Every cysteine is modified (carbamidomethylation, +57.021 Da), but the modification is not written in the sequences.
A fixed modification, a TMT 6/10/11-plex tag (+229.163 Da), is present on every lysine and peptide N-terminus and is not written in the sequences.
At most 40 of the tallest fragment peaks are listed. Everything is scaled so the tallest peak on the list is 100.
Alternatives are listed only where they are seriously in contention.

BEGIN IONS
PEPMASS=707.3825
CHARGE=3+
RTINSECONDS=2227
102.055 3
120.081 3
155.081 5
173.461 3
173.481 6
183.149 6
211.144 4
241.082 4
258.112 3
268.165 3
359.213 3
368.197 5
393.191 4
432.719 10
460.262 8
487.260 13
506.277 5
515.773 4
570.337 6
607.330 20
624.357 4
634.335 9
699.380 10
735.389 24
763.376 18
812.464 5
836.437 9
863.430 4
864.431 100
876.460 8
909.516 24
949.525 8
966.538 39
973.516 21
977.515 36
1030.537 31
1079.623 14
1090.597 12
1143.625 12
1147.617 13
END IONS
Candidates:
  ETFQEILGPLEQLM(ox)AR - 0.99
Modified residues: oxidation on M14 | Elemental formula: C91[13C]4H155N22[15N]O29S | Monoisotopic mass: 2119.1186 Da | Error: +3.3 ppm | Bonds covered: 13 of 15 | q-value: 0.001 | Order not fixed by the main ion series: M14-R16
Fragment assignments:
864.431: b5
966.538: y9-CH4SO
977.515: b6
1030.537: y9
735.389: b4
909.516: y8-CH4SO
973.516: y8
607.330: b3
763.376: y6
1079.623: y10-CH4SO
1147.617: b8
487.260: y8^2+
1090.597: b7
1143.625: y10
699.380: y6-CH4SO
634.335: y5
836.437: a5
876.460: y7
460.262: b2
949.525: a6
183.149: internal PL-CO
570.337: y5-CH4SO
155.081: internal GP
506.277: y4
812.464: y7-CH4SO
393.191: y3
515.773: y9^2+
211.144: internal PL
120.081: imm. F
102.055: imm. E
359.213: b1
268.165: internal LGP

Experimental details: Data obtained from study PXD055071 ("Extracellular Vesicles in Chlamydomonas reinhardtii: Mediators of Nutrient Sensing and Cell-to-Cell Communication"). Species of origin: Chlamydomonas reinhardtii. Digestion was done with trypsin. Tandem mass spectra were obtained on Orbitrap Fusion by means of HCD fragmentation.